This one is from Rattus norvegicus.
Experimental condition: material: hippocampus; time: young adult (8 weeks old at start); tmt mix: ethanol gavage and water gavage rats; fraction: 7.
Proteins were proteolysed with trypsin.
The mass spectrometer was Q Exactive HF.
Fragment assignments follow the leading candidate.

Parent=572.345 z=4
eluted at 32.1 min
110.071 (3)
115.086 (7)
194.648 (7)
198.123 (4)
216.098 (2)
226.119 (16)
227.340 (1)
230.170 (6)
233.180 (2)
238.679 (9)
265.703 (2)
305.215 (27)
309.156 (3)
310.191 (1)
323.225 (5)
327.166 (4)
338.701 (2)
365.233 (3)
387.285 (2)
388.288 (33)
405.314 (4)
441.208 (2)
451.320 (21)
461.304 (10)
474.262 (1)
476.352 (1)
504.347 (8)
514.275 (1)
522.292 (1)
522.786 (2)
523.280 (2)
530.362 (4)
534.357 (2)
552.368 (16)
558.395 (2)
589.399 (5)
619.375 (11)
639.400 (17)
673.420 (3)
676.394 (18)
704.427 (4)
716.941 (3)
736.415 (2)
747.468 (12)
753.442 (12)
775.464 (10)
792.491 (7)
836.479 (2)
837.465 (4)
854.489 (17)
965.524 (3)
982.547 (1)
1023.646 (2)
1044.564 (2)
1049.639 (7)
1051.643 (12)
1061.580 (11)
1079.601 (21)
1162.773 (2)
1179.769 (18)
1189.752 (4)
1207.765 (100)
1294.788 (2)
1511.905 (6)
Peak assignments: [(451.320, "y1 +K(tmtpro)"), (552.368, "y2 +T"), (639.400, "y3 +S"), (753.442, "y4 +N"), (854.489, "y5 +T"), (982.547, "y6 +Q"), (1079.601, "y7 +P"), (1511.905, "y8 +K(tmtpro)"), (504.347, "b2 +K(tmtpro)A"), (619.375, "b3 +D"), (310.191, "b3++"), (676.394, "b4 +G"), (338.701, "b4++"), (775.464, "b5 +V"), (1207.765, "b6 +K(tmtpro)"), (716.941, "b8++ +PQ"), (534.357, "y2-H2O"), (736.415, "y4-NH3"), (836.479, "y5-H2O"), (837.465, "y5-NH3"), (965.524, "y6-NH3"), (1189.752, "b6-H2O"), (405.314, "a1"), (476.352, "a2"), (747.468, "a5"), (1179.769, "a6"), (198.123, "internal-PQ-CO"), (216.098, "internal-TN"), (226.119, "internal-PQ"), (309.156, "internal-PQT-H2O"), (327.166, "internal-PQT"), (441.208, "internal-PQTN"), (530.362, "internal-K(tmtpro)P"), (589.399, "internal-GVK(tmtpro)"), (704.427, "internal-DGVK(tmtpro)"), (305.215, "cleaved tag")]
First choice: K(tmtpro)ADGVK(tmtpro)PQTNSTK(tmtpro), moderate; alternatively (tmtpro)-KADGVK(tmtpro)PQTNSTK(tmtpro), very weak
Species: Rattus norvegicus